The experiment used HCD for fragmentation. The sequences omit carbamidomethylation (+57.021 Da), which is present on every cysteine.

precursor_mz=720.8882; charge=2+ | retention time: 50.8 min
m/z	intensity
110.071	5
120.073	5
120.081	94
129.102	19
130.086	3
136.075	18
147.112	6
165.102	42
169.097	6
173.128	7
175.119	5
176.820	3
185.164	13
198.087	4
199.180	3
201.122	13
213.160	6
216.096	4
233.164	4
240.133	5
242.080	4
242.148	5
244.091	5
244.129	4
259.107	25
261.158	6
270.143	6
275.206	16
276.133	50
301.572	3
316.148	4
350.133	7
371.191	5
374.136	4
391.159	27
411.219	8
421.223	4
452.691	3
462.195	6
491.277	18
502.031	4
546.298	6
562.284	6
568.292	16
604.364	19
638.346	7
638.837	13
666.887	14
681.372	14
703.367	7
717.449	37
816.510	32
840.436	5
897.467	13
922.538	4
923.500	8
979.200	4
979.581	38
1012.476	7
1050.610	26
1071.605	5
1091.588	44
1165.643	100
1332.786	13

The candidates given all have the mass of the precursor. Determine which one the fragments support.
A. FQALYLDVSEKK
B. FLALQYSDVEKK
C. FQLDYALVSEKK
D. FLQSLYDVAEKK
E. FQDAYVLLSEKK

Option: E; peptide: FQDAYVLLSEKK.

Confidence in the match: 0.99
Identified fragments: 147.112 -> y1 +K; 275.206 -> y2 +K; 491.277 -> y4 +SE; 604.364 -> y5 +L; 717.449 -> y6 +L; 816.510 -> y7 +V; 979.581 -> y8 +Y; 1050.610 -> y9 +A; 1165.643 -> y10 +D; 276.133 -> b2 +FQ; 391.159 -> b3 +D; 462.195 -> b4 +A; 129.102 -> y1-H2O; 130.086 -> y1-NH3; 638.346 -> y11-H2O(2+); 259.107 -> b2-NH3; 374.136 -> b3-NH3; 638.837 -> b11-H2O(2+); 173.128 -> int LS-CO; 185.164 -> int VL-CO; 201.122 -> int LS; 213.160 -> int VL; 216.096 -> int QD-CO; 244.091 -> int QD; 350.133 -> int DAY; 120.081 -> immonium F; 136.075 -> immonium Y